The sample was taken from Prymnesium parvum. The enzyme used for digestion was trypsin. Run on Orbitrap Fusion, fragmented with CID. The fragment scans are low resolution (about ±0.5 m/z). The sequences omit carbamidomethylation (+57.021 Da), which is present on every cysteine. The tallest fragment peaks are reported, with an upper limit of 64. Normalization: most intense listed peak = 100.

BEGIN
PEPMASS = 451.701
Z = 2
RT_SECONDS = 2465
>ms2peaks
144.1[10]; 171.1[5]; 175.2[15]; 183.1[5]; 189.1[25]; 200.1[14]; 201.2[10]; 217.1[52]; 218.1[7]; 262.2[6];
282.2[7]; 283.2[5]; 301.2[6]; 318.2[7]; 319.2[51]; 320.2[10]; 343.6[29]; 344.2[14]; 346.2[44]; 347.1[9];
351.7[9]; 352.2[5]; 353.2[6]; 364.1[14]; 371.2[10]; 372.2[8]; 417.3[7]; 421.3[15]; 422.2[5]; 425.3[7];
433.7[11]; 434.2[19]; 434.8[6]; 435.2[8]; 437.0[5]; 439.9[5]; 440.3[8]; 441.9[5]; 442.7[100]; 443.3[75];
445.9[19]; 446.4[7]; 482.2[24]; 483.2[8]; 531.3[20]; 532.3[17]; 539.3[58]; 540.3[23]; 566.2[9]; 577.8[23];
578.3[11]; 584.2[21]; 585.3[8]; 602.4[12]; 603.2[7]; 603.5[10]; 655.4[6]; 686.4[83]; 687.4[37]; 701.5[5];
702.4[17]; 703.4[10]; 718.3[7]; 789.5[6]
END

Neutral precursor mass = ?
901.387 Da, calculated as (m/z − 1.00728) × 2.

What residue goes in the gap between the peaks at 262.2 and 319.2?
For a gap of 57.0, the match is glycine (G), with residue mass 57.0.

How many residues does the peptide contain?
Residues: 8.

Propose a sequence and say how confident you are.
DTFGYGSR (confident, 99%)

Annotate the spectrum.
y1 = 175.2; y2 = 262.2; y3 = 319.2; y4 = 482.2; y5 = 539.3; y6 = 686.4; b2 = 217.1; b3 = 364.1; b4 = 421.3; b5 = 584.2; y3-H2O = 301.2; b3-H2O = 346.2; b5-H2O = 566.2; a2 = 189.1; p-H2O²⁺ = 442.7; b4 isotope = 422.2; y4 isotope = 483.2; y5 isotope = 540.3; b5 isotope = 585.3; y6 isotope = 687.4